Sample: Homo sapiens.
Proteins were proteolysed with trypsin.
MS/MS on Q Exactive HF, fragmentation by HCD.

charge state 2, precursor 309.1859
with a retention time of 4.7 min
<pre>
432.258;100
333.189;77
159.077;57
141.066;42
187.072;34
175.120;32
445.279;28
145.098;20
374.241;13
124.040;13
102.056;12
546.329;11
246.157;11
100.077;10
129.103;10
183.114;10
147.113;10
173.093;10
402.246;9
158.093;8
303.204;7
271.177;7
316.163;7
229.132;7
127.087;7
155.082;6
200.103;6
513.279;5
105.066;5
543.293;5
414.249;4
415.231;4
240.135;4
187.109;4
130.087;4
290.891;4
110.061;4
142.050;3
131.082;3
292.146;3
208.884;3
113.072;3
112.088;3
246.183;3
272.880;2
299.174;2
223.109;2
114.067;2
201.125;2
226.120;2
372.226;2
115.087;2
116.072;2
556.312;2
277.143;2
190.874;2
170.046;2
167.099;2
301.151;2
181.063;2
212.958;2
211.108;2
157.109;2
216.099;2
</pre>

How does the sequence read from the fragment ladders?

The precursor ion (m/z 309.1859, charge 2+) has a neutral mass of 616.357 Da.

y series read C-terminus first; origin at water plus a proton (19.018):
y1 147.113: +128.095 = K
y2 246.183: +99.070 = V
y3 303.204: +57.021 = G
y4 374.241: +71.037 = A
y5 445.279: +71.038 = A
y6 546.329: +101.050 = T
Step from the last y ion to MH+: 71.04 = A

The matching peptide is ATAAGVK; 616.354 Da is its calculated mass.

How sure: 0.99
Assignments: 147.113 y1 +K, 246.183 y2 +V, 303.204 y3 +G, 374.241 y4 +A, 445.279 y5 +A, 546.329 y6 +T, 173.093 b2 +AT, 129.103 y1-H2O, 130.087 y1-NH3, 155.082 b2-H2O, 226.120 b3-H2O, 145.098 a2